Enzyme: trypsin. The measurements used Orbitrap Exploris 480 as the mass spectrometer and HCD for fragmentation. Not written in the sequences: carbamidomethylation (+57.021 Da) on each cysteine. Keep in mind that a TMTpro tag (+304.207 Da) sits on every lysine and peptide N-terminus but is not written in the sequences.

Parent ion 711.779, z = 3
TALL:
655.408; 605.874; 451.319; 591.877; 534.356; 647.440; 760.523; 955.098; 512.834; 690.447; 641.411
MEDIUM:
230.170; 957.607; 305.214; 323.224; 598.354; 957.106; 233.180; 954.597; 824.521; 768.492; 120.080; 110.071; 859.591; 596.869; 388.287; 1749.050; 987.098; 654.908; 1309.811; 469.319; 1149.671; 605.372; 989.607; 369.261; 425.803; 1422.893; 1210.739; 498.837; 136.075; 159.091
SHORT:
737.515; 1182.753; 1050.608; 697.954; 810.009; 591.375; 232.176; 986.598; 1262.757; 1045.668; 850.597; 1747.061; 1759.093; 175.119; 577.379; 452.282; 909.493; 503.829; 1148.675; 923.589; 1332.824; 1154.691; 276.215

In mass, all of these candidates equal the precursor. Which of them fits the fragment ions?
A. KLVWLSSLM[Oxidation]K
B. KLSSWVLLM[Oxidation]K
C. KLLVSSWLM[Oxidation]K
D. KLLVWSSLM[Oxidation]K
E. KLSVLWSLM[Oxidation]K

B, sequence KLSSWVLLM[Oxidation]K. b and y ion matches: 8 for A, 16 for B, 8 for C, 8 for D and 9 for E.

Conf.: 0.99
Peak labels:
- 655.408: b_6++
- 605.874: b_5++
- 451.319: y_1
- 534.356: y_2-CH4SO
- 647.440: y_3-CH4SO
- 760.523: y_4-CH4SO
- 512.834: b_4++
- 690.447: p-CH4SO+++
- 305.214: cleaved tag
- 598.354: y_2
- 824.521: y_4
- 768.492: b_8++
- 859.591: y_5-CH4SO
- 596.869: b_5-H2O++
- 1309.811: b_6
- 469.319: b_3++
- 369.261: b_1++
- 425.803: b_2++
- 1422.893: b_7
- 1210.739: b_5
- 159.091: imm W
- 737.515: b_1
- 1182.753: a_5
- 1045.668: y_6-CH4SO
- 850.597: b_2
- 503.829: b_4-H2O++
- 923.589: y_5
- 1332.824: y_9-CH4SO